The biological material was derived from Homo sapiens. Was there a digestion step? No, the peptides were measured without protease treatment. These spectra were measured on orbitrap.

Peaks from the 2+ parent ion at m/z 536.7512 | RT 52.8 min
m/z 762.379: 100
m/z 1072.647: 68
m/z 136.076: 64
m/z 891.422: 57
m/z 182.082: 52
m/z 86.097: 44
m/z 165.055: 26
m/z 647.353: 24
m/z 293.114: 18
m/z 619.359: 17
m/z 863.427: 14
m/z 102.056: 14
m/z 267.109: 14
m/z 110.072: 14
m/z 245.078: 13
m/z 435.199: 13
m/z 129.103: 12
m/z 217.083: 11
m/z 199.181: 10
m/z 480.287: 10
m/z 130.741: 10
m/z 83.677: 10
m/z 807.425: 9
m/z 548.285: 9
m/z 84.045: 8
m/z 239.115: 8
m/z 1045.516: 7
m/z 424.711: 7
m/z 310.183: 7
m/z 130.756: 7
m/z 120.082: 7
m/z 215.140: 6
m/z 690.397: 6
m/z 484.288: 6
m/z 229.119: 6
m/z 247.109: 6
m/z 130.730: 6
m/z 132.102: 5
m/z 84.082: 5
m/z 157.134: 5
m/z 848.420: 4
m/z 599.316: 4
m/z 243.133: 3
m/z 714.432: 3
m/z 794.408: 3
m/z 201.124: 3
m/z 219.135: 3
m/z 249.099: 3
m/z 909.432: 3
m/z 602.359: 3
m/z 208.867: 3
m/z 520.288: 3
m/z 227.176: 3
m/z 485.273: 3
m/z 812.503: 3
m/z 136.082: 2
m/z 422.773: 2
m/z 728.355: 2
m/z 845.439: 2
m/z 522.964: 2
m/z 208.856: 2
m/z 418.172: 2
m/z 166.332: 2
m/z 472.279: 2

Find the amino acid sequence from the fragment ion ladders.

The precursor ion at m/z 536.7512 carries charge 2+, so its neutral mass is 1071.488 Da.

y ions in order from the C-terminus, measured from water plus a proton (19.018):
y1 182.082: +163.064 = Y
y? 794.408: +612.326 = residues left unassigned
y? 909.432: +115.024 = D
From the end of the y ladder to the whole peptide (MH+): 163.06 = Y

Reading from the N-terminal end, the b series starts at a proton (1.007):
b? 435.199: +434.192 = residues left unassigned
b? 548.285: +113.086 = L/I
b? 647.353: +99.068 = V
b? 762.379: +115.026 = D
b? 891.422: +129.043 = E
Subtract the last b ion from the whole peptide (MH+, less water): 163.06 = Y

The complement of y 794.408 lies 156.10 from b 435.199: R

YDRLVDEY matches; calculated mass 1071.487 Da. Telling L from I takes more than these masses.

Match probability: 99%
Ion assignments: 84.05 E-H2O immonium; 86.10 L/I immonium; 102.06 E immonium; 136.08 Y immonium; 182.08 y_1; 217.08 internal DE-CO; 245.08 internal DE; 293.11 y_2-H2O; 418.17 b_3-NH3; 435.20 b_3; 484.29 internal DRLV; 520.29 a_4; 548.29 b_4; 619.36 a_5; 647.35 b_5; 762.38 b_6; 794.41 y_6; 863.43 a_7; 891.42 b_7; 909.43 y_7